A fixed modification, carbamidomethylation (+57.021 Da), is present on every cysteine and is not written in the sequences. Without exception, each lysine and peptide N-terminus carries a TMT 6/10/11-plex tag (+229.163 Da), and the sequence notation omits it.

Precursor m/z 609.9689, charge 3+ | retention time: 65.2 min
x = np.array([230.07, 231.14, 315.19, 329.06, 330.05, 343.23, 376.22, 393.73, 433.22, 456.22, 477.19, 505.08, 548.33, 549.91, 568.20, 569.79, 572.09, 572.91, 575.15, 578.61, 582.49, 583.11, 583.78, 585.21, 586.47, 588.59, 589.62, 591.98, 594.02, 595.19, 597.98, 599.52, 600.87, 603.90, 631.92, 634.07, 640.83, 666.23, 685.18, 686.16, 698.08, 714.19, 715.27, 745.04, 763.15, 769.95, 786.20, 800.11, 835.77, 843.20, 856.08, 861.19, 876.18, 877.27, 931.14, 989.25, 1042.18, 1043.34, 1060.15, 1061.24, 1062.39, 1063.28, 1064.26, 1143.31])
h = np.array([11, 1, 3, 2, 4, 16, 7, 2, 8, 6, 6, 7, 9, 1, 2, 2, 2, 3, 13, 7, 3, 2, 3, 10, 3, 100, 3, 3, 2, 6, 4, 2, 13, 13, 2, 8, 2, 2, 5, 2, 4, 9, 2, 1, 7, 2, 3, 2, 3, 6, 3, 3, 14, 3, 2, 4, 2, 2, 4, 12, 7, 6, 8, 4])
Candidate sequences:
1. FTCM(ox)AWTHDGK (99%)
Share of listed intensity explained: 17%
Organism: Mus musculus
Fragment assignments: 343.23 = y4++ | 376.22 = y1+ | 393.73 = y5++ | 433.22 = y2+ | 548.33 = y3+ | 603.90 = precursor-H2O+++ | 640.83 = b8++ | 685.18 = y4+ | 686.16 = y4+ M+1 | 1143.31 = b7+

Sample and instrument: The analysed material came from Mus musculus. The enzyme used for digestion was trypsin. Fragmented by CID. Fragment m/z values are accurate only to about 0.5.